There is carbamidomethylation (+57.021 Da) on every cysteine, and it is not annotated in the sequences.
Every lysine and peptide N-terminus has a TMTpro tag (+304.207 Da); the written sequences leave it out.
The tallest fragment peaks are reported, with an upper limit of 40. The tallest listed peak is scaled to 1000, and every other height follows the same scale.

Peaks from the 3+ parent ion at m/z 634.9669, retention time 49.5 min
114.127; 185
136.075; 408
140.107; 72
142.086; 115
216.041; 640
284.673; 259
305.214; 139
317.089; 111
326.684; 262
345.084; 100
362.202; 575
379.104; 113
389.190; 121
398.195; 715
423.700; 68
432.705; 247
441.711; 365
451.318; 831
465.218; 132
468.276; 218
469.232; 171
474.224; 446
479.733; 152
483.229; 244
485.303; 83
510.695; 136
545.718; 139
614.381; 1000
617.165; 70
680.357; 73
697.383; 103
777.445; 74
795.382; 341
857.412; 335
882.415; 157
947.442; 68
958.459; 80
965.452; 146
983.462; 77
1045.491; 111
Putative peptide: RHT(ph)GEM(ox)PY(ph)K
Probability: 90%
Modifications: phosphorylation on T3, oxidation on M6 and phosphorylation on Y8; Chemical formula: C64[13C]14H127N17[15N]4O27P2S; Precursor mass error: +1.6 ppm; Intensity explained: 31%; Cleavages seen: 2 of 8
Interpreted peaks:
114.127; 185 none
136.075; 408 immonium Y
140.107; 72 none
142.086; 115 none
216.041; 640 immonium Y(ph)
284.673; 259 none
305.214; 139 whole tag
317.089; 111 none
326.684; 262 none
345.084; 100 none
362.202; 575 none
379.104; 113 none
389.190; 121 none
398.195; 715 none
423.700; 68 none
432.705; 247 none
441.711; 365 none
451.318; 831 y1
465.218; 132 none
468.276; 218 none
469.232; 171 none
474.224; 446 b5-H2O++
479.733; 152 none
483.229; 244 b5++
485.303; 83 none
510.695; 136 none
545.718; 139 none
614.381; 1000 none
617.165; 70 internal EM(ox)PY(ph)
680.357; 73 none
697.383; 103 none
777.445; 74 none
795.382; 341 none
857.412; 335 none
882.415; 157 none
947.442; 68 b5-H2O
958.459; 80 none
965.452; 146 b5
983.462; 77 none
1045.491; 111 none

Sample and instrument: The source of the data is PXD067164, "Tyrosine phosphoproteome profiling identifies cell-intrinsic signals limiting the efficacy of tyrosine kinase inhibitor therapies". The sample originates from Homo sapiens. Peptides were generated by digestion with trypsin. Recorded with HCD fragmentation (instrument: Orbitrap Exploris 480).